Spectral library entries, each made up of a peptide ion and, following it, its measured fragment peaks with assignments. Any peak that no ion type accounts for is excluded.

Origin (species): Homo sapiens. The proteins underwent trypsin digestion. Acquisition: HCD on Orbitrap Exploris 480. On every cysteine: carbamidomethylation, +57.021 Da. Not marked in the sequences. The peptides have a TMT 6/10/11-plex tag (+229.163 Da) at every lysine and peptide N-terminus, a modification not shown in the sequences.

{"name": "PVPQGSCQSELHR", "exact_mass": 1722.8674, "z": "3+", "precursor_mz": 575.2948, "data": [[110.071, 0.230, "imm. H"], [133.043, 0.178, "imm. C(cam)"], [175.119, 0.213, "y1"], [226.120, 0.093, "internal PQ"], [230.169, 0.310, "intact tag"], [312.177, 0.110, "y2"], [398.297, 0.168, "a2"], [425.260, 0.111, "y3"], [426.291, 1.000, "b2"], [554.308, 0.088, "y4"], [641.335, 0.305, "y5"], [651.402, 0.148, "b4"], [708.422, 0.103, "b5"], [751.379, 0.059, "y6-H2O"], [752.374, 0.111, "y6-NH3"], [769.400, 0.132, "y6"], [795.451, 0.059, "b6"], [929.415, 0.104, "y7"], [1073.467, 0.092, "y9"]]}
Chance of being right: 99%